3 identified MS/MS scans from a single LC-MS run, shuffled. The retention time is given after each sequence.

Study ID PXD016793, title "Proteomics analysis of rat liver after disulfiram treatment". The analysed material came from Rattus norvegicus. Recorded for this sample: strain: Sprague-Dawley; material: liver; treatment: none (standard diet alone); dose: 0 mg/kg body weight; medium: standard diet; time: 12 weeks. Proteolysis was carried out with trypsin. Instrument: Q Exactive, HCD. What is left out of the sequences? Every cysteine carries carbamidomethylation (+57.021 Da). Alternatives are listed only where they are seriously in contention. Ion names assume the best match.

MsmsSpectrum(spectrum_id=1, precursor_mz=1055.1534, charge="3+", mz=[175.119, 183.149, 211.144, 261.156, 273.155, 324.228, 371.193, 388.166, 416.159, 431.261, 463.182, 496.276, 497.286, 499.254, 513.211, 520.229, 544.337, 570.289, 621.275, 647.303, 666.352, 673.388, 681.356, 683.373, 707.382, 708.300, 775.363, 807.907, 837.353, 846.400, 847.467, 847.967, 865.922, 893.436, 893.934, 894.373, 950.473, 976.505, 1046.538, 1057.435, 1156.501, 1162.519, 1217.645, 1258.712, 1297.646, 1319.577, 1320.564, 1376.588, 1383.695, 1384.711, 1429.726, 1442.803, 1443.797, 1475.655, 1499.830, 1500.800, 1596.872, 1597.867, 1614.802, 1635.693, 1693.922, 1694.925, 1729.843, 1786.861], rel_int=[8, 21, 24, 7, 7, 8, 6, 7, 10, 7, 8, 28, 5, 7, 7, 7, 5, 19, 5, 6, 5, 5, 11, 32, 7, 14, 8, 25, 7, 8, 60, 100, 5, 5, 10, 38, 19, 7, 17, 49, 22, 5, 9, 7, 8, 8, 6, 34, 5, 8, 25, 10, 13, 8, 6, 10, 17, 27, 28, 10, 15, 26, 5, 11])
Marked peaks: {"y(1)": 175.119, "y(4)": 520.229, "y(5)": 621.275, "y(6)": 708.300, "y(7)": 837.353, "y(8)": 894.373, "y(9)": 1057.435, "y(10)": 1156.501, "y(11)": 1319.577, "y(12)": 1376.588, "y(13)": 1475.655, "y(14)": 1635.693, "b(4)": 371.193, "b(6)": 570.289, "b(7)": 683.373, "b(7)-NH3": 666.352, "ACVG internal": 388.166, "PYSAVE internal": 647.303}
Proposed peptide: ALADAQIPYSAVEQACVGYVYGESTCGQR
Match confidence: confident
Other candidates: none
Further peaks fit a co-eluting peptide: TGPCPPGPSPEVIIYQQLR (2+), giving b(4) 416.159, b(5) 513.211, y(5) 707.382, y(10) 1258.712, y(12) 1442.803, y(13) 1499.830, y(14) 1596.872, y(15) 1693.922
tR = 124.3 min

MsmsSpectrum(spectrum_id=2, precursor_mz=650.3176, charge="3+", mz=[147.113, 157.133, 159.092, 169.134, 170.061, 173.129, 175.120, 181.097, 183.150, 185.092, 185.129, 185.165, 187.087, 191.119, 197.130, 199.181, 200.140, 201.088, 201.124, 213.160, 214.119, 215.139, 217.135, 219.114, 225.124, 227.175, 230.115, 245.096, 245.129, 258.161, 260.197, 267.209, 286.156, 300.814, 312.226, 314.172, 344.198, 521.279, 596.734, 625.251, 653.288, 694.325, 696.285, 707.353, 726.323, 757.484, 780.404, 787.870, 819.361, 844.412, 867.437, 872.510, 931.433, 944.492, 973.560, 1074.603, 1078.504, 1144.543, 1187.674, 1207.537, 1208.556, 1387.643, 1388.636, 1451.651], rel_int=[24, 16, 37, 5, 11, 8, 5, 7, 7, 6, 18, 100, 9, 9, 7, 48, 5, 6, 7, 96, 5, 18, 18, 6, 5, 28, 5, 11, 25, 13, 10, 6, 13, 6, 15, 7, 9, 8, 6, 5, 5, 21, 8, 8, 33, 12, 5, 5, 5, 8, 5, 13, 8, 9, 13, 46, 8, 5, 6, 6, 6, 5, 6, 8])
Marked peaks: {"y(1)": 147.113, "y(2)": 260.197, "y(4)": 521.279, "y(5)": 707.353, "y(6)": 844.412, "y(7)": 931.433, "y(8)": 1078.504, "y(9)": 1207.537, "y(11)": 1451.651, "y(11)++": 726.323, "y(12)++": 819.361, "b(2)": 213.160, "b(3)": 312.226, "y(11)-CH4SO": 1387.643, "y(11)-CH4SO++": 694.325, "a(2)": 185.165, "PM(ox) internal": 245.096, "VW-CO internal": 258.161, "VW internal": 286.156, "imm W": 159.092, "y(11)-CH4SO 13C": 1388.636}
Proposed peptide: VLVWPM(ox)EFSHWM(ox)NIK
Match confidence: fairly confident
Other candidates: VLVWPMEYSHWM(ox)NIK [doubtful]
Further peaks fit a co-eluting peptide: ILTTDGLIDVIK (2+), giving b(2) 227.175, y(7) 757.484, y(8) 872.510, y(9) 973.560, y(10) 1074.603
tR = 125.6 min

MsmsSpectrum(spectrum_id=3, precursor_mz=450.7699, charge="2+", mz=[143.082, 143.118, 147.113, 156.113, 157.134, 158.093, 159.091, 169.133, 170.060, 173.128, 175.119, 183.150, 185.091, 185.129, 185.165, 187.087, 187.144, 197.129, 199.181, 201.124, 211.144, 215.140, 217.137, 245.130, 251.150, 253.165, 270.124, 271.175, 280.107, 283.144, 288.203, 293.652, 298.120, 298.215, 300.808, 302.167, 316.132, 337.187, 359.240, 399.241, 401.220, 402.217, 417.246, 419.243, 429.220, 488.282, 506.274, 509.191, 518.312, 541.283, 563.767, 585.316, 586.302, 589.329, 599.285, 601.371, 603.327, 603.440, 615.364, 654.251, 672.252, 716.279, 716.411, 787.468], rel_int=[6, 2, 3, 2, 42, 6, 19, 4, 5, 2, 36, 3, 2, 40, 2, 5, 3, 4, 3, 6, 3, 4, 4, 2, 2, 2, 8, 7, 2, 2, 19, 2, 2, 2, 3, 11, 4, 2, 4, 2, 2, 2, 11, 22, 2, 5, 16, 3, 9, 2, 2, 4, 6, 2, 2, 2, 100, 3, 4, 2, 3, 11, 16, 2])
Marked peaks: {"y(1)": 175.119, "y(2)": 288.203, "y(3)": 419.243, "y(4)": 506.274, "y(5)": 603.327, "y(5)++": 302.167, "y(6)": 716.411, "b(2)": 185.129, "b(3)": 298.215, "y(1)-NH3": 158.093, "y(2)-NH3": 271.175, "y(3)-NH3": 402.217, "y(4)-NH3++": 245.130, "y(5)-H2O": 585.316, "y(5)-NH3": 586.302, "y(5)-NH3++": 293.652, "a(2)": 157.134, "LP-CO internal": 183.150, "PS internal": 185.091, "LP internal": 211.144, "PSM-H2O internal": 298.120, "PSM internal": 316.132, "LPSM internal": 429.220}
Proposed peptide: ALLPSMLR
Match confidence: confident
Other candidates: none
tR = 100.6 min